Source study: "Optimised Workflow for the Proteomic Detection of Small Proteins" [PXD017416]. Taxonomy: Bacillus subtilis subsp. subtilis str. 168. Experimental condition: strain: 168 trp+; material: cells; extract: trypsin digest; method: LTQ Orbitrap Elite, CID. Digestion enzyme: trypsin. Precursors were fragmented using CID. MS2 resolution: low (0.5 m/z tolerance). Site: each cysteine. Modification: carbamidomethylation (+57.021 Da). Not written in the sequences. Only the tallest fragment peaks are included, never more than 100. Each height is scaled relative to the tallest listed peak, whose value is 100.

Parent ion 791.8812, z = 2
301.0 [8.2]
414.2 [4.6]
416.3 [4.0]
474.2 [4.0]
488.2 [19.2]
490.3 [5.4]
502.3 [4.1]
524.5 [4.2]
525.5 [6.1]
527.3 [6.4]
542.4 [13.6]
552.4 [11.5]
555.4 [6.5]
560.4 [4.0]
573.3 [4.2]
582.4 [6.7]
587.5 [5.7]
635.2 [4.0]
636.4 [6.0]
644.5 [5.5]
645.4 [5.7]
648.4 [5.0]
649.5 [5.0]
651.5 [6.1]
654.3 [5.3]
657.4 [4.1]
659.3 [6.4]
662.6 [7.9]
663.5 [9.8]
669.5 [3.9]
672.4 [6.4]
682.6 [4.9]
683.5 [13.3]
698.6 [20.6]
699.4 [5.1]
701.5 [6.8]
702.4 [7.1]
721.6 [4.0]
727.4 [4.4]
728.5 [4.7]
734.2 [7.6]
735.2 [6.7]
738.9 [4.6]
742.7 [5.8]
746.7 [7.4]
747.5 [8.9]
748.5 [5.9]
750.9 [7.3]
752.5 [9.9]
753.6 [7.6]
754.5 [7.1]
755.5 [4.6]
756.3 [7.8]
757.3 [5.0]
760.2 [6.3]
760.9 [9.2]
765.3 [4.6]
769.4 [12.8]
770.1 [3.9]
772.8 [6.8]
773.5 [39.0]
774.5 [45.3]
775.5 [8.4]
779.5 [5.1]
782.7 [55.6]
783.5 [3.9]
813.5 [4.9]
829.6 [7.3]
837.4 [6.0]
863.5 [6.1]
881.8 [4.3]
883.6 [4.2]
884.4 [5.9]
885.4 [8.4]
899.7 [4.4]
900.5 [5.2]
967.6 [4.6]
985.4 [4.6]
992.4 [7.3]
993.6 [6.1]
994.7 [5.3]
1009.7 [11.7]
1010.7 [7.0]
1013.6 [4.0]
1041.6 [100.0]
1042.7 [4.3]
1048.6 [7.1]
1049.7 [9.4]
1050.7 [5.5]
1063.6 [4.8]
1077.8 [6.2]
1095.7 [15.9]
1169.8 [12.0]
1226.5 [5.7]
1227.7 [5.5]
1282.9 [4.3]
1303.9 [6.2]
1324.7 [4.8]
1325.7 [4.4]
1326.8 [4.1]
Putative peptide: NGELQPDMPLPSER (98%)
Modified residues: none
Molecular formula: C66H107N19O24S
Error: +1.4 ppm
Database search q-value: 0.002
Protein match: HTH-type transcriptional repressor NagR (nagR, O34817)
Protein positions: 25-38
Precursor neutral mass: 1581.748 Da
Matched peaks: 301.0 -> b3; 414.2 -> b4; 488.2 -> y4; 542.4 -> b5; 698.6 -> y6; 699.4 -> y6 M+1; 782.7 -> precursor-H2O(2+); 829.6 -> y7; 885.4 -> b8; 1041.6 -> y9; 1042.7 -> y9 M+1; 1095.7 -> b10; 1169.8 -> y10